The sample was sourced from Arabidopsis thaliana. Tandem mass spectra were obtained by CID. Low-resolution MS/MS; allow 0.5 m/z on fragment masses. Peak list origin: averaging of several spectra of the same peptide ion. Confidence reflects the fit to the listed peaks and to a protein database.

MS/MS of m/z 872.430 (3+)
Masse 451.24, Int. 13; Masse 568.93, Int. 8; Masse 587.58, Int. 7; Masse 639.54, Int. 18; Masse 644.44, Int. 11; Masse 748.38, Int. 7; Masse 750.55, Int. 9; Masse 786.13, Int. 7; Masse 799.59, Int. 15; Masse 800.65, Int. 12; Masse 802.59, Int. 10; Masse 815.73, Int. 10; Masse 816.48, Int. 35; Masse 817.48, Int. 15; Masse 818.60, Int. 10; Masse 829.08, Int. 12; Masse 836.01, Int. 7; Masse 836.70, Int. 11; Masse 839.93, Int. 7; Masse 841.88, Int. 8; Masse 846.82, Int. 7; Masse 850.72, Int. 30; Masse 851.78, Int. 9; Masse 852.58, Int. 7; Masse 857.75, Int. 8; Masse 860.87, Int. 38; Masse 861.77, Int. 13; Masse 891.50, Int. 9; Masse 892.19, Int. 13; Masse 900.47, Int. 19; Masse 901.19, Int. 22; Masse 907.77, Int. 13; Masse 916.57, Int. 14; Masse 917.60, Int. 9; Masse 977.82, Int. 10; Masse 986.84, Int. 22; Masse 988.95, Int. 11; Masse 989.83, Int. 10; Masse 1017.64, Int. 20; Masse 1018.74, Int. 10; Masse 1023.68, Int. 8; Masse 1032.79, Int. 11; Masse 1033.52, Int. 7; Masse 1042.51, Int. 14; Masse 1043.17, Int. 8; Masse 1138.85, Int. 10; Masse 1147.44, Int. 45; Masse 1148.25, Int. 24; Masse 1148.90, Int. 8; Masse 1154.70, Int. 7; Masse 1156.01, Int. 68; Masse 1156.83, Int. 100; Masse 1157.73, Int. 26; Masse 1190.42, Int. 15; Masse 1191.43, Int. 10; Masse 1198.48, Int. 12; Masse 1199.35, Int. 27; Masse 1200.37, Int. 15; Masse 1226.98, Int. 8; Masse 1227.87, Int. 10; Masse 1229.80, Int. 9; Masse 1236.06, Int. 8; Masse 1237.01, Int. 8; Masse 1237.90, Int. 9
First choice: [iTRAQ8plex]-PIEGDWNGAGC[Carbamidomethyl]HTNYSTK[iTRAQ8plex] (confidence 0.99)
PTMs: an iTRAQ 8-plex tag on the N-terminus, carbamidomethylation on C11 and an iTRAQ 8-plex tag on K18
Molecular formula: C99[13C]14H171N31[15N]2O36S
Source protein: Glutamine synthetase, chloroplastic/mitochondrial (GLN2, Q43127)
Location: 296-313
Taxon: Arabidopsis thaliana
Peak identities:
Masse 451.24, Int. 13 [y1]; Masse 568.93, Int. 8 [n/a]; Masse 587.58, Int. 7 [n/a]; Masse 639.54, Int. 18 [y3]; Masse 644.44, Int. 11 [b3]; Masse 748.38, Int. 7 [n/a]; Masse 750.55, Int. 9 [y11++]; Masse 786.13, Int. 7 [n/a]; Masse 799.59, Int. 15 [n/a]; Masse 800.65, Int. 12 [n/a]; Masse 802.59, Int. 10 [y4]; Masse 815.73, Int. 10 [n/a]; Masse 816.48, Int. 35 [b5]; Masse 817.48, Int. 15 [b5 isotope]; Masse 818.60, Int. 10 [n/a]; Masse 829.08, Int. 12 [n/a]; Masse 836.01, Int. 7 [n/a]; Masse 836.70, Int. 11 [n/a]; Masse 839.93, Int. 7 [n/a]; Masse 841.88, Int. 8 [n/a]; Masse 846.82, Int. 7 [n/a]; Masse 850.72, Int. 30 [b13++]; Masse 851.78, Int. 9 [n/a]; Masse 852.58, Int. 7 [n/a]; Masse 857.75, Int. 8 [n/a]; Masse 860.87, Int. 38 [n/a]; Masse 861.77, Int. 13 [n/a]; Masse 891.50, Int. 9 [n/a]; Masse 892.19, Int. 13 [n/a]; Masse 900.47, Int. 19 [y13++]; Masse 901.19, Int. 22 [n/a]; Masse 907.77, Int. 13 [b14++]; Masse 916.57, Int. 14 [y5]; Masse 917.60, Int. 9 [y5 isotope]; Masse 977.82, Int. 10 [n/a]; Masse 986.84, Int. 22 [y15++]; Masse 988.95, Int. 11 [b15++]; Masse 989.83, Int. 10 [n/a]; Masse 1017.64, Int. 20 [y6]; Masse 1018.74, Int. 10 [y6 isotope]; Masse 1023.68, Int. 8 [b16-H2O++]; Masse 1032.79, Int. 11 [b16++]; Masse 1033.52, Int. 7 [n/a]; Masse 1042.51, Int. 14 [n/a]; Masse 1043.17, Int. 8 [n/a]; Masse 1138.85, Int. 10 [n/a]; Masse 1147.44, Int. 45 [n/a]; Masse 1148.25, Int. 24 [n/a]; Masse 1148.90, Int. 8 [n/a]; Masse 1154.70, Int. 7 [y7]; Masse 1156.01, Int. 68 [n/a]; Masse 1156.83, Int. 100 [n/a]; Masse 1157.73, Int. 26 [n/a]; Masse 1190.42, Int. 15 [n/a]; Masse 1191.43, Int. 10 [n/a]; Masse 1198.48, Int. 12 [n/a]; Masse 1199.35, Int. 27 [n/a]; Masse 1200.37, Int. 15 [n/a]; Masse 1226.98, Int. 8 [n/a]; Masse 1227.87, Int. 10 [n/a]; Masse 1229.80, Int. 9 [n/a]; Masse 1236.06, Int. 8 [n/a]; Masse 1237.01, Int. 8 [n/a]; Masse 1237.90, Int. 9 [n/a]